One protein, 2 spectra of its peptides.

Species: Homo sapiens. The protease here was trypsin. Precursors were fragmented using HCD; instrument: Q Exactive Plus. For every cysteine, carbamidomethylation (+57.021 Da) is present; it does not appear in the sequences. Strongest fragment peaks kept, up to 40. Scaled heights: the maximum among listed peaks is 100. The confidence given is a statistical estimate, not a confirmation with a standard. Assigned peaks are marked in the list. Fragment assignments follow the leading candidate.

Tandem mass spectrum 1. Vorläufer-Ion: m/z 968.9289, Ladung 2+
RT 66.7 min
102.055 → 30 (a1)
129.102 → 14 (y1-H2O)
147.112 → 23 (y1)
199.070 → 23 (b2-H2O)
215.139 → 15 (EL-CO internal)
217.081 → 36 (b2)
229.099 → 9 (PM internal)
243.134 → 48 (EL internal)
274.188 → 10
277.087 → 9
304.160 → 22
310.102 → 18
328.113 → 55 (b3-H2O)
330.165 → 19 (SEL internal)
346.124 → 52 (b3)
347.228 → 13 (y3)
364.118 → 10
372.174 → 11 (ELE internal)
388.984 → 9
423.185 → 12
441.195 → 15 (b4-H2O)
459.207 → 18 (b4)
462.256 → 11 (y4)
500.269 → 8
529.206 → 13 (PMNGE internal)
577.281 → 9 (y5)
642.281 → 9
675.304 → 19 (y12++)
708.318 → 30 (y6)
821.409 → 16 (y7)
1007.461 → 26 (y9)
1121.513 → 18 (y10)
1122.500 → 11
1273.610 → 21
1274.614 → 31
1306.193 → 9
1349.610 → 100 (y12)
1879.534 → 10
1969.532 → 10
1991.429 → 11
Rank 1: ESELEPMNGEIMDDSLK (confidence 0.99)

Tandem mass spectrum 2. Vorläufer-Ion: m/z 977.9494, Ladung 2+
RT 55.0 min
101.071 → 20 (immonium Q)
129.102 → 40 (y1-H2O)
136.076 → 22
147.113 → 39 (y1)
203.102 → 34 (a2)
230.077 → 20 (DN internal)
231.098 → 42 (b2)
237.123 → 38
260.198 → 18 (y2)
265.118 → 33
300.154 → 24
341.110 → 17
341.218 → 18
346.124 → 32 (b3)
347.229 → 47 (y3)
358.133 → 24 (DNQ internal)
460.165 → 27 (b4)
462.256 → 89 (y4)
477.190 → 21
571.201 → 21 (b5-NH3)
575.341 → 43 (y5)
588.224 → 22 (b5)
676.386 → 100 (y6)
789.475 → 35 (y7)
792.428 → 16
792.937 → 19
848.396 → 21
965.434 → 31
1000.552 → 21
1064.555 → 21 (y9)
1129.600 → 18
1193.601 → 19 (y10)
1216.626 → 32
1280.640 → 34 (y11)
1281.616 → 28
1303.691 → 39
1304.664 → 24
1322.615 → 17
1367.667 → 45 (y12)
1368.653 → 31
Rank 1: TEDNQSSEM[Oxidation]QLTIDSLK (confidence 0.99)

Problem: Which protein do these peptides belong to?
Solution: Soluble lamin-associated protein of 75 kDa (FAM169A, Q9Y6X4).

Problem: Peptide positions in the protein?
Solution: TEDNQSSEMQLTIDSLK (293-309), ESELEPMNGEIMDDSLK (421-437).

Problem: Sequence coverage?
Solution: Sequence coverage is 5% (34 of 670 residues).